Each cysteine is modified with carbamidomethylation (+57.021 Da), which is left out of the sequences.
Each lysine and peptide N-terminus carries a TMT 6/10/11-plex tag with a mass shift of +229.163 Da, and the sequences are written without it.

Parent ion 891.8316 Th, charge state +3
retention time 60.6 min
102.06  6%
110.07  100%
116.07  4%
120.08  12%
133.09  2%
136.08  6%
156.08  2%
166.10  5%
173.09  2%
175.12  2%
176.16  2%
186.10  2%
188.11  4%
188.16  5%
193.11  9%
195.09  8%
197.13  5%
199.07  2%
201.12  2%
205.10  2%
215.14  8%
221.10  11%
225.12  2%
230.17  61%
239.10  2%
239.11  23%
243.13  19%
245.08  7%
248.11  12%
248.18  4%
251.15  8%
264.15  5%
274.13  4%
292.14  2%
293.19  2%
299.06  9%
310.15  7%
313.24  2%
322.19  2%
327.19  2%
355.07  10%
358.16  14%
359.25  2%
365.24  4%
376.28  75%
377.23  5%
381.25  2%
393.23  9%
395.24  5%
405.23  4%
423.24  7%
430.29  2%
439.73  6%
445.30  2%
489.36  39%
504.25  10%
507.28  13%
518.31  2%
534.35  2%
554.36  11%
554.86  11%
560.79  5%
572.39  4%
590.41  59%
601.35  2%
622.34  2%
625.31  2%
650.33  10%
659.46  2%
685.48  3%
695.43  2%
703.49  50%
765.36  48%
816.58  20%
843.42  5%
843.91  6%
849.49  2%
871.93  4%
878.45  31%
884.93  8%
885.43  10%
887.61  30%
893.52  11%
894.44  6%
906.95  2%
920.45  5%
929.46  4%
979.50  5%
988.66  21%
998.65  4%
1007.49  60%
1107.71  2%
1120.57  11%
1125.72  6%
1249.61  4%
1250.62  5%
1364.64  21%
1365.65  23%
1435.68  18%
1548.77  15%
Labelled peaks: 376.28 -> y(1) | 489.36 -> y(2) | 590.41 -> y(3) | 703.49 -> y(4) | 816.58 -> y(5) | 887.61 -> y(6) | 988.66 -> y(7) | 1125.72 -> y(8) | 393.23 -> b(1) | 507.28 -> b(2) | 650.33 -> b(3) | 765.36 -> b(4) | 878.45 -> b(5) | 1007.49 -> b(6) | 1120.57 -> b(7) | 1249.61 -> b(8) | 1364.64 -> b(9) | 1435.68 -> b(10) | 1548.77 -> b(11) | 843.42 -> b(12)^2 | 929.46 -> b(14)^2 | 359.25 -> y(1)-NH3 | 572.39 -> y(3)-H2O | 685.48 -> y(4)-H2O | 1107.71 -> y(8)-H2O | 554.36 -> y(8)-H2O^2 | 884.93 -> b(13)-H2O^2 | 885.43 -> b(13)-NH3^2 | 920.45 -> b(14)-H2O^2 | 365.24 -> a(1) | 622.34 -> a(3) | 979.50 -> a(6) | 173.09 -> internal TA | 197.13 -> internal LT-H2O | 215.14 -> internal LT | 221.10 -> internal HT-H2O | 225.12 -> internal LE-H2O | 239.11 -> internal HT | 243.13 -> internal LE | 245.08 -> internal ED | 251.15 -> internal IH | 292.14 -> internal HTA-H2O | 310.15 -> internal HTA | 322.19 -> internal AIH | 358.16 -> internal DLE | 423.24 -> internal AIHT | 102.06 -> immonium E | 110.07 -> immonium H | 136.08 -> immonium Y | 230.17 -> whole tag | 554.86 -> y(8)-H2O^2 M+1 | 843.91 -> b(12)^2 M+1 | 1250.62 -> b(8) M+1 | 1365.65 -> b(9) M+1
Leading candidate: YNE[+14.0157]DLELEDAIHTAILTLK (90%)
Precursor mass error: +1.9 ppm
Intensity explained: 83%
Bond coverage: 18 of 18
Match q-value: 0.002
From protein: Proteasome subunit alpha type-2 (Psma2, P49722)
Residues the ladder does not order: none

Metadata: Material from Mus musculus was analysed. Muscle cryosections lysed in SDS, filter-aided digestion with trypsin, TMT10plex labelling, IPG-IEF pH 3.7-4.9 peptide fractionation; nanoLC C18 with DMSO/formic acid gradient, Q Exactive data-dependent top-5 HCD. Sample conditions: strain: C57BL/6 background; material: tibialis anterior muscle; health: mixed: healthy and Duchenne muscular dystrophy models; multiplexed genotypes: wild type, mdx, mdx52 (3 mice each); fraction: IEF fraction 40. Enzyme: trypsin. Instrument and fragmentation method: Q Exactive, HCD.